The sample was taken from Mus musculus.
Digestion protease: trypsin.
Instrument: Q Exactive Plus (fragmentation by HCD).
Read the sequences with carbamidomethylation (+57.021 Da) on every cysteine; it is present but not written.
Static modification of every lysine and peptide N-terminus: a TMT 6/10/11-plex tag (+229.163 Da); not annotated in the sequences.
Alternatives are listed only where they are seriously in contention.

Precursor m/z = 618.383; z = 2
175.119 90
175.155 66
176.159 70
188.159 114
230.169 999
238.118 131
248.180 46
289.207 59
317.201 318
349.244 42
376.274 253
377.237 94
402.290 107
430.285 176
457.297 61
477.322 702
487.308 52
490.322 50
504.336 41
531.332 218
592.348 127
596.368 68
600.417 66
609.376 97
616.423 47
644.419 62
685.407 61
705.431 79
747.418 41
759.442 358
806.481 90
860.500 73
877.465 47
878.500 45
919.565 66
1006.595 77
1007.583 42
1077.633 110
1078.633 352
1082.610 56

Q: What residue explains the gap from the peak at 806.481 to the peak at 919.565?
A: The match is leucine or isoleucine (L/I): gap 113.084, residue mass 113.084.

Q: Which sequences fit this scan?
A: SLTLDTK (99%)

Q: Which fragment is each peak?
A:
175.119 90 ?
175.155 66 ?
176.159 70 ?
188.159 114 ?
230.169 999 tag ion
238.118 131 ?
248.180 46 ?
289.207 59 a1+
317.201 318 b1+
349.244 42 ?
376.274 253 y1+
377.237 94 ?
402.290 107 a2+
430.285 176 b2+
457.297 61 ?
477.322 702 y2+
487.308 52 ?
490.322 50 ?
504.336 41 ?
531.332 218 b3+
592.348 127 y3+
596.368 68 ?
600.417 66 ?
609.376 97 precursor-H2O++
616.423 47 a4+
644.419 62 b4+
685.407 61 ?
705.431 79 y4+
747.418 41 ?
759.442 358 b5+
806.481 90 y5+
860.500 73 ?
877.465 47 ?
878.500 45 ?
919.565 66 y6+
1006.595 77 ?
1007.583 42 ?
1077.633 110 ?
1078.633 352 ?
1082.610 56 ?

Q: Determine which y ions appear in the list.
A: y1, y2, y3, y4, y5 and y6.

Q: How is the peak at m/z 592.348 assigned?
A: At m/z 592.348 the ion is y3+, which denotes the last 3 residues (DTK), charge 1+.

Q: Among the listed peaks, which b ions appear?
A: b1, b2, b3, b4 and b5.

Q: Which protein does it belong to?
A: Leukotriene A-4 hydrolase (Lta4h, P24527), residues 52 to 58.